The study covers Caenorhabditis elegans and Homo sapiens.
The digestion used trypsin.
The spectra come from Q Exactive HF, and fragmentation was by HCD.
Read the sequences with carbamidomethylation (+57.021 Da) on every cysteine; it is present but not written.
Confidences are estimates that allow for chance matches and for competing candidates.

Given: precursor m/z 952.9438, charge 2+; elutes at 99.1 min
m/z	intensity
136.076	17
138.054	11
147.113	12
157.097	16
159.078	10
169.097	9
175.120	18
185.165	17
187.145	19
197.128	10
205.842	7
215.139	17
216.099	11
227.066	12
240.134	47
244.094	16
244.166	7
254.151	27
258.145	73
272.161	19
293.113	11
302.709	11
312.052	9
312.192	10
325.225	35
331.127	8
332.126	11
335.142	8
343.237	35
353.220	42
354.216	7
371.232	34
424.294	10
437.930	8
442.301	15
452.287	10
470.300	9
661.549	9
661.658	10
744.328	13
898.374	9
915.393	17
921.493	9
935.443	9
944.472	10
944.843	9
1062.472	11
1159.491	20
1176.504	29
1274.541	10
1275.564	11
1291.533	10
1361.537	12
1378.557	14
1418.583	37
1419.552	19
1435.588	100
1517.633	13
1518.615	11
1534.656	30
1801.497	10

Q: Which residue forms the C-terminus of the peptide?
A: N, that is, asparagine.

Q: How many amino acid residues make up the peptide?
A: 17 residues long.

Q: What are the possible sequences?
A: {"VGTLVGSDNFGNRYYEN": "99%"}

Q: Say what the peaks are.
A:
m/z 136.076: imm. Y
m/z 157.097: b_2
m/z 159.078: internal GT
m/z 187.145: internal TL-CO
m/z 197.128: internal TL-H2O
m/z 215.139: internal TL
m/z 240.134: b_3-H2O
m/z 244.094: y_2-H2O
m/z 254.151: internal GTL-H2O
m/z 258.145: b_3
m/z 272.161: internal GTL
m/z 293.113: internal YE
m/z 343.237: a_4
m/z 353.220: b_4-H2O
m/z 371.232: b_4
m/z 442.301: a_5
m/z 452.287: b_5-H2O
m/z 470.300: b_5
m/z 744.328: y_5
m/z 898.374: y_7-NH3
m/z 915.393: y_7
m/z 1062.472: y_8
m/z 1159.491: y_9-NH3
m/z 1176.504: y_9
m/z 1291.533: y_10
m/z 1361.537: y_11-NH3
m/z 1378.557: y_11
m/z 1435.588: y_12
m/z 1517.633: y_13-NH3
m/z 1534.656: y_13

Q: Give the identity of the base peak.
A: m/z: 1435.588 | Ion: y_12 | Description: the last 12 residues (GSDNFGNRYYEN), charge 1+

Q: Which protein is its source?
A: Probable NADH dehydrogenase [ubiquinone] 1 alpha subcomplex subunit 12 (ndua-12, Q9N2W7, Caenorhabditis elegans), residues 40 to 56.

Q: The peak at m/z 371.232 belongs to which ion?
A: For m/z 371.232, the assignment is b_4: the first 4 residues (VGTL), charge 1+.

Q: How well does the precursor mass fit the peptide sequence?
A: Against the calculated m/z of 952.9423, the error is +1.6 ppm.